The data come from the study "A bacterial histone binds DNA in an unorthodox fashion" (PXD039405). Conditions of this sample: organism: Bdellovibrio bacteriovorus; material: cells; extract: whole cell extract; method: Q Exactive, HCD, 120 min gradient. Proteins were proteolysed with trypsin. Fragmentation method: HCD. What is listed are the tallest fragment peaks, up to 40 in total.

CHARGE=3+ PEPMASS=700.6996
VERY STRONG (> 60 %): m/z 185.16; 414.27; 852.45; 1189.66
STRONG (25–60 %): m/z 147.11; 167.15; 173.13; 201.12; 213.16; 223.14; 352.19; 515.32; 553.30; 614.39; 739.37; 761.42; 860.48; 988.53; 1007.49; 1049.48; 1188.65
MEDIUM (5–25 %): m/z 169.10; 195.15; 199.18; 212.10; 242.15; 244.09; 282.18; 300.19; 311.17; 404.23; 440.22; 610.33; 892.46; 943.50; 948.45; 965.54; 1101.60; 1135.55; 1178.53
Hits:
  GNKPNVELIQDMM[+15.9949]VTPAVK	highly likely, 90%
  GNKPNVELIQDM[+15.9949]MVTPAVK	less likely, 5%
Formula: C90H154N24O29S2 | Precursor mass error: +0.7 ppm | Intensity explained: 44% | Bonds covered: 11 of 18 | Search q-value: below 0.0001 | Protein's organism: Bdellovibrio bacteriovorus | Neutral mass: 2099.077 Da | Order not shown by the fragments: G1-V6, P16-V18
Ion assignments (first sequence): 147.11 = y(1) | 300.19 = y(3)-17 | 311.17 = int. PNV | 414.27 = y(4) | 440.22 = int. PNVE | 515.32 = y(5) | 553.30 = int. PNVEL | 610.33 = b(6) | 614.39 = y(6) | 739.37 = b(7) | 761.42 = y(7) | 852.45 = b(8) | 892.46 = y(8) | 943.50 = y(9)-64 | 965.54 = b(9) | 1007.49 = y(9) | 1135.55 = y(10)